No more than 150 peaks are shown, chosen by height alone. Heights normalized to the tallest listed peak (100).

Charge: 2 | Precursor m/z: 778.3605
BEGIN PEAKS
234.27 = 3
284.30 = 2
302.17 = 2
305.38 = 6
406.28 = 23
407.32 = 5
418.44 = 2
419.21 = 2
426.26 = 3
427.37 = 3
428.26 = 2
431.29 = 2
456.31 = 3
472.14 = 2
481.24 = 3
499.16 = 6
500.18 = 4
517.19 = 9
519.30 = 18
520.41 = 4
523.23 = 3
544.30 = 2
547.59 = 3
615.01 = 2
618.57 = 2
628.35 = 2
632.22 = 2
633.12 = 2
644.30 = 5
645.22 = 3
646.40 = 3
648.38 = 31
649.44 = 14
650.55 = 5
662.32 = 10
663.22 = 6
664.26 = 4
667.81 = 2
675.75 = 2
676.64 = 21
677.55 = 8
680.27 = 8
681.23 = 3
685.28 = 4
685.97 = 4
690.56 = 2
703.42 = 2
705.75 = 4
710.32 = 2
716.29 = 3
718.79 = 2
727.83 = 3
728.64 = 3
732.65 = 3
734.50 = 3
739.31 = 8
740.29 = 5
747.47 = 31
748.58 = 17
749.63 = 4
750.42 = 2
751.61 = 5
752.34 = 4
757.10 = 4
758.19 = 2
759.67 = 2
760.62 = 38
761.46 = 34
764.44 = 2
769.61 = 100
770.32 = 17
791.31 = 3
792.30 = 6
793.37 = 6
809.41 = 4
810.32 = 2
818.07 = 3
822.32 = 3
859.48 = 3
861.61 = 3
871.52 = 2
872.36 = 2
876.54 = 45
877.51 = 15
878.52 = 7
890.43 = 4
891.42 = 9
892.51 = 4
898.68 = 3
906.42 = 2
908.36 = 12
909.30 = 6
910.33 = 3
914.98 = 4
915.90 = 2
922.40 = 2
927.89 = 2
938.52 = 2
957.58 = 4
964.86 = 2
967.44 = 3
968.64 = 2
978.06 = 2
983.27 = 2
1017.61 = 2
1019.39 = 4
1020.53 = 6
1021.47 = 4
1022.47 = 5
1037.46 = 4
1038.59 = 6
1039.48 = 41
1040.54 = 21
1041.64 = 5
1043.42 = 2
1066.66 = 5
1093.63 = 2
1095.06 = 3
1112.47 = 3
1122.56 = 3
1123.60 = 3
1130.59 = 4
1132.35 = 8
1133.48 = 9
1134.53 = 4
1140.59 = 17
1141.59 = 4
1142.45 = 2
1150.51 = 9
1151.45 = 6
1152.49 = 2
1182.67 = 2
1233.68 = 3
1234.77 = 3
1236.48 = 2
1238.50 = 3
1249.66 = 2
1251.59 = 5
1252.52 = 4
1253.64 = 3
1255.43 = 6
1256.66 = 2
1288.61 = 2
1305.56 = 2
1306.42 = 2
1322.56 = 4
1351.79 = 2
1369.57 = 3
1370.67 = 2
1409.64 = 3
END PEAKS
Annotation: 769.61 (precursor-H2O++), 876.54 (y8), 1039.48 (y9), 648.38 (y6), 747.47 (y7), 406.28 (y4), 1040.54 (y9 13C), 519.30 (y5), 770.32 (precursor-NH3++), 748.58 (y7 13C), 1140.59 (y10), 877.51 (y8 13C), 649.44 (y6 13C), 908.36 (b8), 662.32 (b6-H2O), 891.42 (b8-NH3), 1150.51 (b10), 1133.48 (b10-NH3), 517.19 (b5), 680.27 (b6), 792.30 (b7-NH3), 499.16 (b5-H2O), 1151.45 (b10 13C), 909.30 (b8 13C), 407.32 (y4 13C), 1022.47 (y9-NH3), 1251.59 (b11), 890.43 (b8-H2O), 809.41 (b7), 1134.53 (b10-NH3 13C), 892.51 (b8-NH3 13C), 1037.46 (b9), 1252.52 (b11 13C), 1019.39 (b9-H2O), 1141.59 (y10 13C), 1322.56 (b12), 1369.57 (y12), 1123.60 (y10-NH3), 859.48 (y8-NH3), 1409.64 (b13), 791.31 (b7-H2O), 681.23 (b6 13C), 234.27 (y2), 302.17 (b3), 1370.67 (y12 13C), 810.32 (b7 13C)
Potential peptides:
#1 ADDNTYEVEITASK	99%
PTMs: none
Calculated mass: 1554.7049 Da
Share of listed intensity explained: 58%
Backbone bonds with an ion: 12 of 13
Neutral mass: 1554.706 Da
Order not fixed by the main ion series: A1-D2

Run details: Species in the dataset: Bathymodiolus thermophilus and Bathymodiolus azoricus. Sample conditions: material: gill tissue. For digestion, trypsin was used. Fragment masses are of low resolution, good to about 0.5 m/z.